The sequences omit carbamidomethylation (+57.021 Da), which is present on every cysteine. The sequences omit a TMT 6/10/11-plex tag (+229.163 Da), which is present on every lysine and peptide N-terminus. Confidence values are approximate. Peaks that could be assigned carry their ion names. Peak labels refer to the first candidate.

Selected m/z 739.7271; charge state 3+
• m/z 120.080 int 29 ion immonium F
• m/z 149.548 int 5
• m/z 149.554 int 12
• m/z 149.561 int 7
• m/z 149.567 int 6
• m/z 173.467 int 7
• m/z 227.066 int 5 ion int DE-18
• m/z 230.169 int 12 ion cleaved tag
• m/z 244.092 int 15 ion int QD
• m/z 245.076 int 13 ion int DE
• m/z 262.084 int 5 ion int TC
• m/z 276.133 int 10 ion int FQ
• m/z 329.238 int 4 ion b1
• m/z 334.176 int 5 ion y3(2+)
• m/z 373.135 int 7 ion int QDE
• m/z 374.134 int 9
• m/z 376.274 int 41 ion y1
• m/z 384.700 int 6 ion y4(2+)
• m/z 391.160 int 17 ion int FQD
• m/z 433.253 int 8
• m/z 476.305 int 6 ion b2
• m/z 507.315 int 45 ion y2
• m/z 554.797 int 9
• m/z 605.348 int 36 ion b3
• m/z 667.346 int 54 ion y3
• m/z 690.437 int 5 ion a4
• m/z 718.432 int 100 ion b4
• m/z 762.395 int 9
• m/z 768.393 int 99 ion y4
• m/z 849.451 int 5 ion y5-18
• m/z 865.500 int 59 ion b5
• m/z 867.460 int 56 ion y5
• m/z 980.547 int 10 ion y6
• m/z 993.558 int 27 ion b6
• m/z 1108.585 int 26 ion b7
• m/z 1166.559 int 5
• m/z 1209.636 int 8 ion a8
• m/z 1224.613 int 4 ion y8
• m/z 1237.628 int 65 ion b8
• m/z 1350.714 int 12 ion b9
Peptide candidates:
  VFEIFQDEIVTCMK - almost certain
Monoisotopic mass: 2216.1627 Da; Explained intensity: 91%; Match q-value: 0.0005; Source protein: L-lactate dehydrogenase (cytochrome) (CTHT_0003700, G0RZP5); Residues: 484-497; Organism: Chaetomium thermophilum

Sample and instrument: The biological material was derived from Thermochaetoides thermophila. Conditions of this sample: strain: CGMCC 3.17990; material: mycelium; medium: CCM medium; time: 3 days growth; temperature: 30, 50 and 55 °C mixed in one TMT set; fraction: 5. The proteins underwent trypsin digestion. Fragmentation by HCD; spectra measured on Q Exactive Plus.